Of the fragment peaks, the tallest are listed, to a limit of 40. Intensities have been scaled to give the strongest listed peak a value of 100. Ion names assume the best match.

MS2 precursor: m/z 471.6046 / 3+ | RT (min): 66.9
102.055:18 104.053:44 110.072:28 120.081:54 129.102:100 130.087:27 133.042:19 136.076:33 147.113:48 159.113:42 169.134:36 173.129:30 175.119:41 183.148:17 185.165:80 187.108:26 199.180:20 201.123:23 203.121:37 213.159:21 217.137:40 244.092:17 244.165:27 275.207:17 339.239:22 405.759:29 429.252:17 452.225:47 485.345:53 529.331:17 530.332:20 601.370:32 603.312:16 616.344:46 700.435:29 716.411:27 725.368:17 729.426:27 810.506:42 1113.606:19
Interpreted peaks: 147.113 y(1); 275.207 y(2); 485.345 y(4); 810.506 y(7); 405.759 y(7)^2; 1113.606 y(10); 201.123 b(2); 129.102 y(1)-H2O; 130.087 y(1)-NH3; 173.129 a(2); 339.239 int. PIK; 102.055 imm(E)
Proposed peptide: ISVSDTPEVPIKK - near certain, 99%
Theoretical neutral mass: 1411.7922 Da | Backbone bonds with an ion: 6 of 12 | Source protein: Dual specificity protein phosphatase 15 (Dusp15, Q8R4V2) | Protein positions: 53-65 | Organism: Mus musculus | Order not shown by the fragments: I1-S2, S4-T6, P7-V9, P10-I11

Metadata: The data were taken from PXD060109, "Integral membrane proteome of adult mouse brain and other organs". The analysed material came from Mus musculus. The proteins had been digested by trypsin.